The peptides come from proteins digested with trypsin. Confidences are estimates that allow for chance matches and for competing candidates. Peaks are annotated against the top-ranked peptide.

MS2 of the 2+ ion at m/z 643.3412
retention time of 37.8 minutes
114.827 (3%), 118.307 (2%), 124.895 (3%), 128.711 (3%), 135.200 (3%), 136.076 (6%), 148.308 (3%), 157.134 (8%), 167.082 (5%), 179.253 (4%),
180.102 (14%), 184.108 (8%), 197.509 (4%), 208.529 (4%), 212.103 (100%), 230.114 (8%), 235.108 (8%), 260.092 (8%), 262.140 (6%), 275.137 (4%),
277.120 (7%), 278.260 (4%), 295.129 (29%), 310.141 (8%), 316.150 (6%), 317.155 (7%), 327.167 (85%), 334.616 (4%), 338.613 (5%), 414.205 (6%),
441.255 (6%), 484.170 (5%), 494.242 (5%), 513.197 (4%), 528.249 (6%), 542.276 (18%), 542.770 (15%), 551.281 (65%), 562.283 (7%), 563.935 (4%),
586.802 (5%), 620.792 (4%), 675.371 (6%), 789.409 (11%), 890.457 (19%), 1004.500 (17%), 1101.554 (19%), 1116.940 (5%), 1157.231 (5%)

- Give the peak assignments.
  262.14 y2 +DK; 562.28 y5 +NSV; 675.37 y6 +L; 789.41 y7 +N; 890.46 y8 +T; 1004.50 y9 +N; 1101.55 y10 +P; 551.28 y10^2+; 586.80 y11^2+ +A; 494.24 y9-NH3^2+; 542.28 y10-H2O^2+; 542.77 y10-NH3^2+; 157.13 a2

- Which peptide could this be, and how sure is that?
  IAPNTNLNSVDK
Confidence in the match: 0.99

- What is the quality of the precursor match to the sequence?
  Referenced to the computed m/z of 643.3410, the error is +0.4 ppm.

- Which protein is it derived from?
  Beta-galactosidase (A5N45_02940, A0AA44MVE9), residues 1069 to 1080 (shared; other genes: 3).

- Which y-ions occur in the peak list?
  y2, y5, y6, y7, y8, y9, y10 and y11.